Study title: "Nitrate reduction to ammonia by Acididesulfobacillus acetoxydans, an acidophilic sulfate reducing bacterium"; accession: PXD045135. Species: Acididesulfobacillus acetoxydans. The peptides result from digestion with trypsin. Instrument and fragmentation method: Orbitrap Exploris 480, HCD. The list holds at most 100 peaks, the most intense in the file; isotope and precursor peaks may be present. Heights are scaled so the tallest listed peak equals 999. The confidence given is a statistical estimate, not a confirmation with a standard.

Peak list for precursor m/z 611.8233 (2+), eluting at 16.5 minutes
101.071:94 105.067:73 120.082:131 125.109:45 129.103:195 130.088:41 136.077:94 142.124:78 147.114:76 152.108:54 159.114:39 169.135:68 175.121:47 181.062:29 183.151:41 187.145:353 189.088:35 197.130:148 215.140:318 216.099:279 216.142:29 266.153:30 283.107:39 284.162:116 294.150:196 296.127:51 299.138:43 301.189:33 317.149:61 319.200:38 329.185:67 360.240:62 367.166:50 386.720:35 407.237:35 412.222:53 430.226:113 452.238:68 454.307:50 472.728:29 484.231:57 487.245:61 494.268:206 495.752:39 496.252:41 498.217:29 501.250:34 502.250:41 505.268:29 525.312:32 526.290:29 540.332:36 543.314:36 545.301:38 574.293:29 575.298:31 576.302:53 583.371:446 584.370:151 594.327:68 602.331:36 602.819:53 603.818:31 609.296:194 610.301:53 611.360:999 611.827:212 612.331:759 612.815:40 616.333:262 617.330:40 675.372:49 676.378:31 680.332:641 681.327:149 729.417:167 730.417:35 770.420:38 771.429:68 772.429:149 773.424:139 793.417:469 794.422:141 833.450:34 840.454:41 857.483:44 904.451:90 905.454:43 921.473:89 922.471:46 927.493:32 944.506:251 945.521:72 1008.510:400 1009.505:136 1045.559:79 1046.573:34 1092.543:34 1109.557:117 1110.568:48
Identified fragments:
m/z 101.071: immonium Q
m/z 129.103: y1-H2O
m/z 130.088: y1-NH3
m/z 147.114: y1
m/z 187.145: a2
m/z 189.088: int. TS
m/z 197.130: b2-H2O
m/z 215.140: b2
m/z 216.099: int. SQ
m/z 216.142: b2 M+1
m/z 284.162: b3-H2O
m/z 294.150: y2
m/z 299.138: int. TSQ-H2O
m/z 317.149: int. TSQ
m/z 329.185: int. SQI
m/z 407.237: y3
m/z 412.222: b4-H2O
m/z 452.238: y8-H2O++
m/z 494.268: y4
m/z 495.752: y9-H2O++
m/z 496.252: y9-H2O++ M+1
m/z 525.312: b5-H2O
m/z 526.290: b5-NH3
m/z 543.314: b5
m/z 602.819: precursor-H2O++
m/z 609.296: y5
m/z 610.301: y5 M+1
m/z 611.827: precursor++
m/z 616.333: y6-CH4SO
m/z 680.332: y6
m/z 729.417: y7-CH4SO
m/z 730.417: y7-CH4SO M+1
m/z 793.417: y7
m/z 794.422: y7 M+1
m/z 857.483: y8-CH4SO
m/z 904.451: y8-NH3
m/z 905.454: y8-NH3 M+1
m/z 921.473: y8
m/z 922.471: y8 M+1
m/z 944.506: y9-CH4SO
m/z 1008.510: y9
m/z 1009.505: y9 M+1
m/z 1045.559: y10-CH4SO
m/z 1109.557: y10
m/z 1110.568: y10 M+1
Proposed peptides:
1. LTSQIADSIM(+15.99)K (confidence 99%)
Chemical formula: C51H91N13O19S
Matched intensity: 55%
Bonds covered: 10 of 10
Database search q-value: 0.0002
Protein match: GTP cyclohydrolase 1 (folE, A0A8S0WFR2)
Position in protein: 120-130
Neutral mass: 1221.632 Da
Stretches of unproven order: none